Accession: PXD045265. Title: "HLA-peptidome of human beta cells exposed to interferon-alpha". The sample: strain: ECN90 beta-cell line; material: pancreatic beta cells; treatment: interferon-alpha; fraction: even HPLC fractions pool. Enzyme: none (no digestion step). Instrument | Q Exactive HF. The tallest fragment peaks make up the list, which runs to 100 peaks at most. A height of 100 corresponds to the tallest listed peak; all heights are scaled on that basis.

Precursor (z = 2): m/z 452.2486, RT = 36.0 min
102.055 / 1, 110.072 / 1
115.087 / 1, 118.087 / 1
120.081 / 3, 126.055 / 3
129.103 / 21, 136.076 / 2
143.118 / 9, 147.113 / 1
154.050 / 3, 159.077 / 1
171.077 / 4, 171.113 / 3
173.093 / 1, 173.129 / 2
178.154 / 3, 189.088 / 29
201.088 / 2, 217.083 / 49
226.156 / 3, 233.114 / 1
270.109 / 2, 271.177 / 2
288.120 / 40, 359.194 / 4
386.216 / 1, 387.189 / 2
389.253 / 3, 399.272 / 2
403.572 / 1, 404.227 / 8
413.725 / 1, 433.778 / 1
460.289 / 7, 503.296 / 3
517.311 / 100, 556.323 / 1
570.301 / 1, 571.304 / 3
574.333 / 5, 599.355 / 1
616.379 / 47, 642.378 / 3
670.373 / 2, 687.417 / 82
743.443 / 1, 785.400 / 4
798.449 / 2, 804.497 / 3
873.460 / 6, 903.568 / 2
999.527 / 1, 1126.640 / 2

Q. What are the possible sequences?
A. SEAVGATRI
P(correct): 0.99

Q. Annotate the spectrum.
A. 389.253 -> y3, 460.289 -> y4, 517.311 -> y5, 616.379 -> y6, 687.417 -> y7, 217.083 -> b2, 288.120 -> b3, 387.189 -> b4, 271.177 -> y2-NH3, 599.355 -> y6-NH3, 798.449 -> y8-H2O, 270.109 -> b3-H2O, 189.088 -> a2, 359.194 -> a4, 143.118 -> internal AV-CO, 171.113 -> internal AV, 173.093 -> internal AT, 201.088 -> internal EA, 386.216 -> internal GATR, 102.055 -> imm E